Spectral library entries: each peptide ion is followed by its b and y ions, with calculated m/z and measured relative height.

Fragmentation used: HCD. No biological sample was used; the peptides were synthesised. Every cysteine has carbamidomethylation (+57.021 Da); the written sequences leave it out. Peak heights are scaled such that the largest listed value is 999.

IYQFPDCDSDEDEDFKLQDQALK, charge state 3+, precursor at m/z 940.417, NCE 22
277.155	80	b2
405.213	300	b3
459.293	30	y4
545.816	10	y9^2
552.282	180	b4
890.915	20	y15^2
948.429	20	y16^2
1028.444	30	y17^2
1085.958	40	y18^2
1134.484	999	y19^2
1180.979	20	b19^2
1208.018	410	y20^2
1272.048	100	y21^2
1353.579	10	y22^2

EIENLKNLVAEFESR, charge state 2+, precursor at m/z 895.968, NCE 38
175.119	250	y1
243.134	370	b2
262.151	659	y2
372.177	210	b3
391.194	90	y3
486.219	180	b4
538.262	450	y4
596.820	60	y10^2
599.304	110	b5
653.362	10	y11^2
667.305	170	y5
710.383	40	y12^2
727.398	20	b6
738.342	669	y6
774.904	10	y13^2
837.410	599	y7
841.441	50	b7
950.494	509	y8
954.525	30	b8
1064.537	999	y9
1192.632	629	y10
1305.716	140	y11
1419.759	110	y12
1548.802	70	y13

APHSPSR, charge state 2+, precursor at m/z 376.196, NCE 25
169.097	70	b2
175.119	50	y1
292.151	999	y5^2
306.156	50	b3
340.677	370	y6^2
359.204	150	y3
393.188	10	b4
446.236	330	y4
583.295	280	y5
680.347	10	y6

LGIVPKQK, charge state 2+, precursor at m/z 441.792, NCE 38
147.113	90	y1
171.113	180	b2
250.663	40	y4^2
275.171	270	y2
284.197	120	b3
300.197	10	y5^2
385.250	30	y7^2
403.266	140	y3
500.319	999	y4
599.388	190	y5
712.472	20	y6
769.493	120	y7

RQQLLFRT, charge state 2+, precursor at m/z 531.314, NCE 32
120.066	294	y1
263.658	59	b4^2
276.167	59	y2
285.167	59	b2
413.226	176	b3
423.235	59	y3
471.785	999	b7^2
526.310	441	b4
536.319	88	y4
639.394	881	b5
649.403	118	y5
777.462	294	y6
786.462	588	b6
905.520	411	y7

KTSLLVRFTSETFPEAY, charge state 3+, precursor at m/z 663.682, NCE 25
182.081	639	y1
253.118	350	y2
382.161	10	y3
479.214	330	y4
626.282	20	y5
631.859	50	b11^2
682.383	210	b12^2
755.917	999	b13^2
804.443	40	b14^2
868.965	769	b15^2
904.483	549	b16^2

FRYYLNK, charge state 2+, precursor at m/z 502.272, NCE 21
147.113	509	y1
261.156	410	y2
304.177	80	b2
372.197	20	b5^2
374.240	60	y3
428.737	30	y6^2
429.219	50	b6^2
467.240	40	b3
630.303	280	b4
700.366	80	y5
743.388	999	b5
857.430	949	b6